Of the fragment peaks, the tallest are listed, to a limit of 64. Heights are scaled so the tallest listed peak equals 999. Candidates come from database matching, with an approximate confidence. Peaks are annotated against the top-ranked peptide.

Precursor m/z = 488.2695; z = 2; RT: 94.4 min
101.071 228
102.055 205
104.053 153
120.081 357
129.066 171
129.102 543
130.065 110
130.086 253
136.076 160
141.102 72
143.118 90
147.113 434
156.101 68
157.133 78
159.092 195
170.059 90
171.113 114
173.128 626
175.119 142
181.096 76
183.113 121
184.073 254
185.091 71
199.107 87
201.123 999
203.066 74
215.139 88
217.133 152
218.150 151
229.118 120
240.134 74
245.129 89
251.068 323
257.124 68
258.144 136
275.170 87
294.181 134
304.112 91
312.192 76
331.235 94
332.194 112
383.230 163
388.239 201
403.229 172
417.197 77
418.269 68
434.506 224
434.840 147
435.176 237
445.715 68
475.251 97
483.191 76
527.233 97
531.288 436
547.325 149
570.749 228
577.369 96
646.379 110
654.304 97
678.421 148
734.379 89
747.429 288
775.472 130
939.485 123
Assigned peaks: y1 147.113; y5 547.325; y7 747.429; y1-H2O 129.102; y1-NH3 130.086; immonium M 104.053; immonium F 120.081
Possible peptides:
1. MPSLPFVGK [favoured]
2. EELVSSIAK [outside chance]
Neutral mass: 974.524 Da

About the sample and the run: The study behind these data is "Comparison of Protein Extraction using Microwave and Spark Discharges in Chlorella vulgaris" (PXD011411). This sample is of Chlorella vulgaris origin. Pellets bead-homogenised in TRIS/NaCl/TCEP buffer with CHAPS rinse; acetone precipitation, TCEP reduction, iodoacetamide alkylation, trypsin digestion, C18 stage-tip desalting; nano-LC reversed-phase C18 245 min gradient on Q Exactive, DDA Top10 HCD, label-free. Conditions of this sample: material: whole cells; treatment: spark discharge; extract: pellet; time: directly processed. The digest was prepared with trypsin. Data were collected with HCD fragmentation on Q Exactive.